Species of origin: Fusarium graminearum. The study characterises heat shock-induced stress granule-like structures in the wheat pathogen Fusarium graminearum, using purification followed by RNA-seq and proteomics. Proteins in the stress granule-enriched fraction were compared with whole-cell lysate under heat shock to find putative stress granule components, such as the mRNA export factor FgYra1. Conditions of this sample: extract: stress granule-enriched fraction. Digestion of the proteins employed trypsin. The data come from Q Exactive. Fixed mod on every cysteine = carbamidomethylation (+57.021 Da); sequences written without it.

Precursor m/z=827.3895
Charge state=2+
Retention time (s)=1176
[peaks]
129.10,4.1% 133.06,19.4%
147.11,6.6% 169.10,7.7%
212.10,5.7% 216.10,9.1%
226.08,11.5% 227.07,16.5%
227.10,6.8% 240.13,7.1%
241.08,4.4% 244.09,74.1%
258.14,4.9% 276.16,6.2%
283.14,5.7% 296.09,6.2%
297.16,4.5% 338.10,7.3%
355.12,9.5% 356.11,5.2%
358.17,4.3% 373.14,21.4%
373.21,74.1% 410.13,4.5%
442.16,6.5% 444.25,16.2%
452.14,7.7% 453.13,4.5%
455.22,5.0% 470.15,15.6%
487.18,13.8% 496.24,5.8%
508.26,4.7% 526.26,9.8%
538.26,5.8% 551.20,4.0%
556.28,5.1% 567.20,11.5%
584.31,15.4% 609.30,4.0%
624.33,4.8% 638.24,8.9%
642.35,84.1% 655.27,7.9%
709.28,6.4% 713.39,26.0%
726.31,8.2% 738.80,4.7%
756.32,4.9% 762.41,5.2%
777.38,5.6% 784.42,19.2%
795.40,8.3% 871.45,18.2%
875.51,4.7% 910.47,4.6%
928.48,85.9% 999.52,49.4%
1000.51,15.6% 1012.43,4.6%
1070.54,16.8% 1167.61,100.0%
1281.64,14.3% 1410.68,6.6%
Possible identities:
1. DQENPAAGSAAPTAPEK - confident
Formula: C68H108N20O28; Calculated mass: 1652.7642 Da; Precursor mass error: +0.2 ppm; Cleavages seen: 14 of 16; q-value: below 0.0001; Observed mass: 1652.764 Da; Order not shown by the fragments: D1-Q2, P12-T13
Interpreted peaks:
- 129.10: y1-H2O
- 147.11: y1
- 169.10: int(PA)
- 212.10: int(NP)
- 216.10: a2
- 226.08: b2-H2O
- 227.07: b2-NH3
- 227.10: int(PE)
- 240.13: int(PAA)
- 244.09: b2
- 258.14: y2-H2O
- 276.16: y2
- 283.14: int(NPA)
- 297.16: int(PAAG)
- 355.12: b3-H2O
- 356.11: b3-NH3
- 373.14: b3
- 373.21: y3
- 444.25: y4
- 455.22: int(PAAGSA)
- 470.15: b4-NH3
- 487.18: b4
- 496.24: int(PTAPE)
- 567.20: b5-NH3
- 584.31: y13^2
- 624.33: y6-H2O
- 638.24: b6-NH3
- 642.35: y6
- 655.27: b6
- 709.28: b7-NH3
- 713.39: y7
- 726.31: b7
- 784.42: y8
- 871.45: y9
- 910.47: y10-H2O
- 928.48: y10
- 999.52: y11
- 1012.43: b11
- 1070.54: y12
- 1167.61: y13
- 1281.64: y14
- 1410.68: y15